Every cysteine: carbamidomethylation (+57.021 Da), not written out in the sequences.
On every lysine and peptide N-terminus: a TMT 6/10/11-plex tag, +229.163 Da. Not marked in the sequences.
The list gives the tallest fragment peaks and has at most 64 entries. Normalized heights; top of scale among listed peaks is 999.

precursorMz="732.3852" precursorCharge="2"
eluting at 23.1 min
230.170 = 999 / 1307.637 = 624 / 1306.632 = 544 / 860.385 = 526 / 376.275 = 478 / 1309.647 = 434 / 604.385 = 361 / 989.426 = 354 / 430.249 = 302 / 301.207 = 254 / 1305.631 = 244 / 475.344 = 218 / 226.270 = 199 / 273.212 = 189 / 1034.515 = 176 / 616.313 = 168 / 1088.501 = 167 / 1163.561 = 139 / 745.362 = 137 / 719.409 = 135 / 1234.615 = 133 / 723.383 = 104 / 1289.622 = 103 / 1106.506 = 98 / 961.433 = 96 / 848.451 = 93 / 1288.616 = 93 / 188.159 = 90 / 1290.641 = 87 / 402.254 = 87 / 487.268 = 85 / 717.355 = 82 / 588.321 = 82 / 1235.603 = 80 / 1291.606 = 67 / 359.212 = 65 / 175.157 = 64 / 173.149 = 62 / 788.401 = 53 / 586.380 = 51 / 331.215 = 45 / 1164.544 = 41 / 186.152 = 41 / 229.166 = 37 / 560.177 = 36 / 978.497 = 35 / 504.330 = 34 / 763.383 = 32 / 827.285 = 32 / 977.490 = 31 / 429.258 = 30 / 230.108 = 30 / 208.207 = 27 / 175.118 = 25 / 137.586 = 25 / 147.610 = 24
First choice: unassigned

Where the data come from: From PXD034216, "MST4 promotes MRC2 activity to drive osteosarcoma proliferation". organism=Homo sapiens. Experimental condition: strain: SaOS-2; material: osteosarcoma cells; tmt mix: MST4 overexpression and empty vector control, three replicates each. Proteins were subjected to digestion with trypsin. The spectra come from Orbitrap Fusion, and fragmentation was by HCD.